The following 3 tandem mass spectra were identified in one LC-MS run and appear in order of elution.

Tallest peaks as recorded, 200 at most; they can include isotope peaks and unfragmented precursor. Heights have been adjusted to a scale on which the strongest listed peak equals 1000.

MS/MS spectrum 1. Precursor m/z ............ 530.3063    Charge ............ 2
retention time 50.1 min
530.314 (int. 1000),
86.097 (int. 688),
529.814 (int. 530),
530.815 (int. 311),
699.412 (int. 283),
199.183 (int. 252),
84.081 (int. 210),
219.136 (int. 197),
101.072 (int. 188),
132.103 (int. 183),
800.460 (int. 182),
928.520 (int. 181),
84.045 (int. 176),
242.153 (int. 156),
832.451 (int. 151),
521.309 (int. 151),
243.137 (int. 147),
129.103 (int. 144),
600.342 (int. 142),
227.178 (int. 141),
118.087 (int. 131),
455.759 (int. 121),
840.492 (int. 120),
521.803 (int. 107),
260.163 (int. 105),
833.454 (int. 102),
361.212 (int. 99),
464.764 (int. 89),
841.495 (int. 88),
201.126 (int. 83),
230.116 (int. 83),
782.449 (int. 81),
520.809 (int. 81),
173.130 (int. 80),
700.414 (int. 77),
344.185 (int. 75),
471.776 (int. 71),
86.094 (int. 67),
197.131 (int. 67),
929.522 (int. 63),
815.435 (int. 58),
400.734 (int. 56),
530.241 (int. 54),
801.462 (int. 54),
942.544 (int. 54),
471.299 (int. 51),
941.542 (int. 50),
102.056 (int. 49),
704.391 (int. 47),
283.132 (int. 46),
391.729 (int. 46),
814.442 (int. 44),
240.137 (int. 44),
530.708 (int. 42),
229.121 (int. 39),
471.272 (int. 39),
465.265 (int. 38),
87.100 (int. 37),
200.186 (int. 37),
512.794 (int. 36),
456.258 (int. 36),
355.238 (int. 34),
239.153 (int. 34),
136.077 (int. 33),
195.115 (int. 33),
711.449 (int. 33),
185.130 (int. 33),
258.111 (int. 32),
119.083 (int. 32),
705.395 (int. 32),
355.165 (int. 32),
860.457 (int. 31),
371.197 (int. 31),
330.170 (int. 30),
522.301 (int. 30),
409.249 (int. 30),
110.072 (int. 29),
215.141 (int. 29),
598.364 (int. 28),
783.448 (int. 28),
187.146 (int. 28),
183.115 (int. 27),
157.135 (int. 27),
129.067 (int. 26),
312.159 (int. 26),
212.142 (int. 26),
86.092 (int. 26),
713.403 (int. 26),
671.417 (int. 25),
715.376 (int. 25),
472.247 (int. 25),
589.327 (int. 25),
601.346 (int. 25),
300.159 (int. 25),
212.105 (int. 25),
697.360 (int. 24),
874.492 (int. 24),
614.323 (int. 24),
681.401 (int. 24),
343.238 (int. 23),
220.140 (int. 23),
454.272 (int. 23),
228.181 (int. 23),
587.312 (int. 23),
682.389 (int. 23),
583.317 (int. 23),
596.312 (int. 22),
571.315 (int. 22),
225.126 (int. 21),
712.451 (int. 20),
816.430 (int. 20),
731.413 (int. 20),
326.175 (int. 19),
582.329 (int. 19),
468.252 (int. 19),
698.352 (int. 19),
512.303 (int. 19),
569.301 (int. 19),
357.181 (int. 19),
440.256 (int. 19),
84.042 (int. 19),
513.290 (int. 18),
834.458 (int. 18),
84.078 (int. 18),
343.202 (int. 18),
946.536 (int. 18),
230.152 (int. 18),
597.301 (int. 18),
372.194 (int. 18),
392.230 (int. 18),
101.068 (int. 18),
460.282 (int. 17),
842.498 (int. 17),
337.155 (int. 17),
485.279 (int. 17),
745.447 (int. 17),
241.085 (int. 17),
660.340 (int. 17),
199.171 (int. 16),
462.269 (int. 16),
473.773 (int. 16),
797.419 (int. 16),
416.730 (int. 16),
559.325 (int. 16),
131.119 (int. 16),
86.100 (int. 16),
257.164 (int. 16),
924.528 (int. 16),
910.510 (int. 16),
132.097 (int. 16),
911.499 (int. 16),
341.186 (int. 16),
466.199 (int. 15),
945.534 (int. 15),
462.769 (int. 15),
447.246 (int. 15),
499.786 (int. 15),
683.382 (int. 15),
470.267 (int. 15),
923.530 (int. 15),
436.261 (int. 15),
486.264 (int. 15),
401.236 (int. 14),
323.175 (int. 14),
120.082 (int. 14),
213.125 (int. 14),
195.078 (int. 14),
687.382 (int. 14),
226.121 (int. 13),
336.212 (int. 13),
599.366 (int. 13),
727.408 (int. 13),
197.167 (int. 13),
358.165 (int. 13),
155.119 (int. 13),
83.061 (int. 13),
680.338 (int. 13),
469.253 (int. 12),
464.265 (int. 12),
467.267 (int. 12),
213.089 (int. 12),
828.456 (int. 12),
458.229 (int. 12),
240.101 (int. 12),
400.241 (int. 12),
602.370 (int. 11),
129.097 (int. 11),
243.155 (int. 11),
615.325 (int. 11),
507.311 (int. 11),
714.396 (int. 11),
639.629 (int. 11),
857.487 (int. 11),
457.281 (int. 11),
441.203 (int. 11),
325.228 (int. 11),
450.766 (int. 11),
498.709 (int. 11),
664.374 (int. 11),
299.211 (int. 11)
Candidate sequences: {"KTLQEVTQL": "very high"}
Peak assignments:
  132.103 y1 +L
  260.163 y2 +Q
  361.212 y3 +T
  460.282 y4 +V
  589.327 y5 +E
  230.152 b2 +KT
  343.238 b3 +L
  471.299 b4 +Q
  600.342 b5 +E
  699.412 b6 +V
  800.460 b7 +T
  400.734 b7^2
  928.520 b8 +Q
  464.764 b8^2
  242.153 y2-H2O
  243.137 y2-NH3
  343.202 y3-H2O
  344.185 y3-NH3
  571.315 y5-H2O
  212.142 b2-H2O
  213.125 b2-NH3
  325.228 b3-H2O
  454.272 b4-NH3
  582.329 b5-H2O
  583.317 b5-NH3
  681.401 b6-H2O
  682.389 b6-NH3
  782.449 b7-H2O
  391.729 b7-H2O^2
  910.510 b8-H2O
  911.499 b8-NH3
  455.759 b8-H2O^2
  671.417 a6
  521.309 p-H2O^2
  521.803 p-NH3^2
  530.314 p^2
  187.146 internal TL-CO
  197.131 internal TL-H2O
  212.105 internal TQ-H2O
  215.141 internal TL
  229.121 internal EV
  230.116 internal TQ
  240.101 internal QE-H2O
  258.111 internal QE
  357.181 internal QEV
  371.197 internal LQE
  458.229 internal QEVT
  470.267 internal LQEV
  472.247 internal TLQE
  84.045 imm(E-H2O)
  84.081 imm(K-NH3)
  86.097 imm(L/I)
  101.072 imm(Q)
  102.056 imm(E)
  87.100 imm(L/I) M+1
  243.155 y2-H2O M+1
  392.230 b7-H2O^2 M+1
  401.236 b7^2 M+1
  456.258 b8-H2O^2 M+1
  465.265 b8^2 M+1
  522.301 p-NH3^2 M+1
  530.815 p^2 M+1
  601.346 b5 M+1
  700.414 b6 M+1
  783.448 b7-H2O M+1
  801.462 b7 M+1
  929.522 b8 M+1
Another precursor seems to contribute: SLEESIRQV/2 at m/z 530.79, with y1 118.087, b2 201.126, b3 330.170, y5 602.370, y6 731.413, b7 815.435, y7 860.457

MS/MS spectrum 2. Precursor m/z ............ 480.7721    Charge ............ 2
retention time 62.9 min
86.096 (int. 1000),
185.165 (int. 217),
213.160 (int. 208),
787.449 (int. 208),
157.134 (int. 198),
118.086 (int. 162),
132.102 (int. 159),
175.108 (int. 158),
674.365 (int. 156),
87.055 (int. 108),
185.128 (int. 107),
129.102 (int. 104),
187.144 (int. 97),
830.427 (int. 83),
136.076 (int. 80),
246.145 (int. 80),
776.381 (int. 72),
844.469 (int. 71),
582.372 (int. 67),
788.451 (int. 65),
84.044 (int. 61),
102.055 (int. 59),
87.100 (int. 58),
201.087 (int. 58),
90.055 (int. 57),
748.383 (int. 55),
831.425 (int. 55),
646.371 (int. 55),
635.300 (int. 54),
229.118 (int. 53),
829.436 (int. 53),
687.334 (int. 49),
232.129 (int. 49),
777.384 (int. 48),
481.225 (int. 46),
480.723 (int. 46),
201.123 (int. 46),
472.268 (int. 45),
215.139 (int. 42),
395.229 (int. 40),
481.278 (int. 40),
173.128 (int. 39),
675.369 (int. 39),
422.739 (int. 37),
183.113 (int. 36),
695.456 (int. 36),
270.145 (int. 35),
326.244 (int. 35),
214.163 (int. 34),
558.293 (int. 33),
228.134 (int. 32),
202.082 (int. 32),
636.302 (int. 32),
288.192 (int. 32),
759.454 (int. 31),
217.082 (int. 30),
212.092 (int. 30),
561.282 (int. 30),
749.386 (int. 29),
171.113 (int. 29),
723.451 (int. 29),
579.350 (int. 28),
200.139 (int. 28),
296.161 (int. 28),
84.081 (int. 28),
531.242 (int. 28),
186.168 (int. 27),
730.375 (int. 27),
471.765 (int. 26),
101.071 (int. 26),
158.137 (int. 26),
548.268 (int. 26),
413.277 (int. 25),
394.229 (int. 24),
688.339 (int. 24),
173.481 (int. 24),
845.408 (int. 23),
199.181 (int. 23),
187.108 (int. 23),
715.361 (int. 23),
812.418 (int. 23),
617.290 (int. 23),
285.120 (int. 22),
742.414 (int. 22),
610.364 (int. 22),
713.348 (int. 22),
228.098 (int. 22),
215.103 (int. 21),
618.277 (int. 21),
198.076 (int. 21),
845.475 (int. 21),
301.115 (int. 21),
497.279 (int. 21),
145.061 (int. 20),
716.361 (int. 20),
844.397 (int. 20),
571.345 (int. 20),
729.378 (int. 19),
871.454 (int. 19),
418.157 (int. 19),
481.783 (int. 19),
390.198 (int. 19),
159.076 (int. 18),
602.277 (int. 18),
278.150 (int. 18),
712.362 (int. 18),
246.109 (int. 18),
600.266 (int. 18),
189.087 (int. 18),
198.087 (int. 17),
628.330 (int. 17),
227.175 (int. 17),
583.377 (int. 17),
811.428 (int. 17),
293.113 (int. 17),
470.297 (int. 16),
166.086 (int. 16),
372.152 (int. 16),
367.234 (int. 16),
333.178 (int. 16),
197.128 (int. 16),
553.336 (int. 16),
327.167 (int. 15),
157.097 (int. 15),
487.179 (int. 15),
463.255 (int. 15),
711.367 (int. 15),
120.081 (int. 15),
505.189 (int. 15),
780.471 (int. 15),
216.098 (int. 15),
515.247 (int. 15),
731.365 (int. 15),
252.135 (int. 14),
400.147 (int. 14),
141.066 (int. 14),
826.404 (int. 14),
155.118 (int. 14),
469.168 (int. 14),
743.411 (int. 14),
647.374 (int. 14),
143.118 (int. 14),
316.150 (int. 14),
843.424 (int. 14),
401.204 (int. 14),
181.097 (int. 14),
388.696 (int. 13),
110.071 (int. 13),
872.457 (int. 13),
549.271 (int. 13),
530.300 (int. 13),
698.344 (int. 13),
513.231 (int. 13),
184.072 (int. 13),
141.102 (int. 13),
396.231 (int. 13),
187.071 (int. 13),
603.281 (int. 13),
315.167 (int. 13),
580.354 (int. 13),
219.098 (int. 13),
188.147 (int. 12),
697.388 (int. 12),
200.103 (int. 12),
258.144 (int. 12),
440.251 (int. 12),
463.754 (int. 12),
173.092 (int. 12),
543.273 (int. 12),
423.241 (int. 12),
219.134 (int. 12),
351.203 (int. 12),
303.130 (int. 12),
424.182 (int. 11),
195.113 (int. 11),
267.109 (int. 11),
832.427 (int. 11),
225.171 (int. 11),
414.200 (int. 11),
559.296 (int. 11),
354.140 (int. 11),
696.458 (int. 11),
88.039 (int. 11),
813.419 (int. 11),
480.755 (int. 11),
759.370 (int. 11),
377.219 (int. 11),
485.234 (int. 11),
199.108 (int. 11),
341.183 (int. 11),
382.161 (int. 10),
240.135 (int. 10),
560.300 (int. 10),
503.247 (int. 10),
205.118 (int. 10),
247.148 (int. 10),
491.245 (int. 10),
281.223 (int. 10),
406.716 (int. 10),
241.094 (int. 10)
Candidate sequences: {"VLISGTGSNL": "very high"}
Peak assignments:
  132.102 y1 +L
  246.145 y2 +N
  333.178 y3 +S
  390.198 y4 +G
  491.245 y5 +T
  548.268 y6 +G
  635.300 y7 +S
  748.383 y8 +I
  213.160 b2 +VL
  326.244 b3 +I
  413.277 b4 +S
  470.297 b5 +G
  571.345 b6 +T
  829.436 b9 +GSN
  228.134 y2-H2O
  229.118 y2-NH3
  315.167 y3-H2O
  316.150 y3-NH3
  531.242 y6-NH3
  617.290 y7-H2O
  618.277 y7-NH3
  730.375 y8-H2O
  553.336 b6-H2O
  697.388 b8-H2O
  811.428 b9-H2O
  812.418 b9-NH3
  185.165 a2
  471.765 p-H2O^2
  198.087 internal GTG-H2O
  216.098 internal GTG
  228.098 internal SGT-H2O
  240.135 internal ISG-H2O
  246.109 internal SGT
  258.144 internal ISG
  303.130 internal SGTG
  86.096 imm(L/I)
  87.055 imm(N)
  87.100 imm(L/I) M+1
  186.168 a2 M+1
  214.163 b2 M+1
  247.148 y2 M+1
  549.271 y6 M+1
  636.302 y7 M+1
  749.386 y8 M+1
  813.419 b9-NH3 M+1
Another precursor seems to contribute: AISESNINL/2 at m/z 480.75, with b2 185.128, b4 401.204, y5 560.300, b6 602.277, b7 715.361, y7 776.381

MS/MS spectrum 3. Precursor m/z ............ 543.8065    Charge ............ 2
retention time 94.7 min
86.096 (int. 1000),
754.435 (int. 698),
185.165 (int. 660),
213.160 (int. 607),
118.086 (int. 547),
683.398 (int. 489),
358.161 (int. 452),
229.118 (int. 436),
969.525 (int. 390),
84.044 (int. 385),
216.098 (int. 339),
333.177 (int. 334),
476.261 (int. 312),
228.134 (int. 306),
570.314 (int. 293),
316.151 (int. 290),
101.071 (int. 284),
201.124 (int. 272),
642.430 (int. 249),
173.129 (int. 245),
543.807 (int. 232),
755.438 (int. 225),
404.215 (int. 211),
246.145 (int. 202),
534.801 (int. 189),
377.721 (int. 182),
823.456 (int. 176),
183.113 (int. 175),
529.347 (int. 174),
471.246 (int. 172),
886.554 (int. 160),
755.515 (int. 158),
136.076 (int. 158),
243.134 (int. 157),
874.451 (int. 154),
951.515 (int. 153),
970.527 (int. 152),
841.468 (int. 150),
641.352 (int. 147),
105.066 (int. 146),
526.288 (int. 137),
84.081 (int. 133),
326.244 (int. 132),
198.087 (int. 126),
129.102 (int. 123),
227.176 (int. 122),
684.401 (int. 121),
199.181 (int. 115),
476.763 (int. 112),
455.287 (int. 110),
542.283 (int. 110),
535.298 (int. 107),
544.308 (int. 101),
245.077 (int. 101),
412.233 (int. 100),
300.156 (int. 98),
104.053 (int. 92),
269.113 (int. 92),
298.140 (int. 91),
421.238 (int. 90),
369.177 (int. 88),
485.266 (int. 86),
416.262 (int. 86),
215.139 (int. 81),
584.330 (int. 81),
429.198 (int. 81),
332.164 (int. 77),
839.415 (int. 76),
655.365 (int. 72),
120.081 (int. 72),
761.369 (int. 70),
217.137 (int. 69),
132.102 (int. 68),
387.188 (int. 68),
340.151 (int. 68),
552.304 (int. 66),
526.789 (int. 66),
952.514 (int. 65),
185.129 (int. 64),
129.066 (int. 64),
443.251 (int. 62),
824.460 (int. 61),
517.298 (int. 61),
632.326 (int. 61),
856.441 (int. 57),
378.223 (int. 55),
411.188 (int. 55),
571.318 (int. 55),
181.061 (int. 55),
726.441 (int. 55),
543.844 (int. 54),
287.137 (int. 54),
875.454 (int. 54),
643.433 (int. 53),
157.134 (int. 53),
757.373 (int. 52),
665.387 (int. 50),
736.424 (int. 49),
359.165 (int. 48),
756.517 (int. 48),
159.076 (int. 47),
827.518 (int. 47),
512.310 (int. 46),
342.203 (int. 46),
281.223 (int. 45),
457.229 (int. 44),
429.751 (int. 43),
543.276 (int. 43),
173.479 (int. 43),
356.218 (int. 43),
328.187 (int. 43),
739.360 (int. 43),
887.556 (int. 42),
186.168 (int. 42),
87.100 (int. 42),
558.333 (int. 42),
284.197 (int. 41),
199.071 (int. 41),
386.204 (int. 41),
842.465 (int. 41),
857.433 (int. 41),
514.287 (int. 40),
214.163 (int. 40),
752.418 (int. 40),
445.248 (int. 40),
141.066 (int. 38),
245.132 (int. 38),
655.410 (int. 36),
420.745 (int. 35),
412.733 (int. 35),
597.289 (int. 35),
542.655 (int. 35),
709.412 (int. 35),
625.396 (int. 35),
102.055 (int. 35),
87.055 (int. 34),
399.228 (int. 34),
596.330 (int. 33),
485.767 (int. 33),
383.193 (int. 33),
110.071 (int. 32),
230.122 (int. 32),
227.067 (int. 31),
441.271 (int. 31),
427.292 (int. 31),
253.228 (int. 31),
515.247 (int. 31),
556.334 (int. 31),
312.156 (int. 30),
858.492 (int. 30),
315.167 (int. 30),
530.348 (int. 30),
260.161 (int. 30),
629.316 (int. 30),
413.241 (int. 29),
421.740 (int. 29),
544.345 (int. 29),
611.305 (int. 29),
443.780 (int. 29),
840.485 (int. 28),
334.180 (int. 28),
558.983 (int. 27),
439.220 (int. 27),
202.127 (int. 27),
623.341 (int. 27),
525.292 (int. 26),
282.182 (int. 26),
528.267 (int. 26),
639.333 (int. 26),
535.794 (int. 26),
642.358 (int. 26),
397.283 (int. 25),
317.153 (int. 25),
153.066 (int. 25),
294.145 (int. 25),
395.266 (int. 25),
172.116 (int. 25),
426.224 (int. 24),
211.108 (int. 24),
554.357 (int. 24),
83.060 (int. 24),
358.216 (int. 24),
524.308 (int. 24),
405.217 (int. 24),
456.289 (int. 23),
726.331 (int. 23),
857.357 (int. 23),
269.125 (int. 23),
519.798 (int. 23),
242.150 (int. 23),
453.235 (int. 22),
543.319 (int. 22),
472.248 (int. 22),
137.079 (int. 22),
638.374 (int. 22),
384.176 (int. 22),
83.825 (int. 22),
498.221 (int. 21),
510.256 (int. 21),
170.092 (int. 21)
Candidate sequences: {"VLLEDLASQV": "very high"}
Peak assignments:
  118.086 y1 +V
  246.145 y2 +Q
  333.177 y3 +S
  404.215 y4 +A
  517.298 y5 +L
  632.326 y6 +D
  761.369 y7 +E
  874.451 y8 +L
  213.160 b2 +VL
  326.244 b3 +L
  455.287 b4 +E
  570.314 b5 +D
  683.398 b6 +L
  754.435 b7 +A
  841.468 b8 +S
  969.525 b9 +Q
  228.134 y2-H2O
  229.118 y2-NH3
  315.167 y3-H2O
  316.151 y3-NH3
  386.204 y4-H2O
  387.188 y4-NH3
  856.441 y8-H2O
  857.433 y8-NH3
  552.304 b5-H2O
  665.387 b6-H2O
  736.424 b7-H2O
  823.456 b8-H2O
  951.515 b9-H2O
  185.165 a2
  427.292 a4
  726.441 a7
  534.801 p-H2O^2
  543.807 p^2
  141.066 internal AS-H2O
  157.134 internal LA-CO
  159.076 internal AS
  185.129 internal LA
  198.087 internal SQ-H2O
  199.181 internal LL-CO
  215.139 internal LE-CO
  216.098 internal SQ
  227.067 internal ED-H2O
  227.176 internal LL
  243.134 internal LE
  245.077 internal ED
  269.125 internal ASQ-H2O
  287.137 internal ASQ
  300.156 internal DLA
  340.151 internal LED-H2O
  356.218 internal LLE
  358.161 internal LED
  429.198 internal EDLA
  471.246 internal LLED
  84.044 imm(E-H2O)
  86.096 imm(L/I)
  101.071 imm(Q)
  102.055 imm(E)
  87.100 imm(L/I) M+1
  186.168 a2 M+1
  214.163 b2 M+1
  230.122 y2-NH3 M+1
  317.153 y3-NH3 M+1
  334.180 y3 M+1
  359.165 internal LED M+1
  405.217 y4 M+1
  456.289 b4 M+1
  472.248 internal LLED M+1
  535.298 p-H2O^2 M+1
  544.308 p^2 M+1
  571.318 b5 M+1
  684.401 b6 M+1
  755.438 b7 M+1
  824.460 b8-H2O M+1
  842.465 b8 M+1
  875.454 y8 M+1
  952.514 b9-H2O M+1
  970.527 b9 M+1

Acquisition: Species sampled: Homo sapiens. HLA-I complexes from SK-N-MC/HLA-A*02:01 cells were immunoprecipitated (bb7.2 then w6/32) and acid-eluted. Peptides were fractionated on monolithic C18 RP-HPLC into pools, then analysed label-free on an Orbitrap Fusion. Conditions of this sample: run type: fraction series; strain: SK-N-MC expressing HLA-A*02:01; material: cells; health: Ewing sarcoma; treatment: interferon gamma; dose: 100 IU/mL; time: 24 h; extract: HLA class I peptides (bb7.2 immunoprecipitation); fraction: 7. Data were acquired on peptides that had not been treated with a protease. Run on Orbitrap Fusion, fragmented with HCD.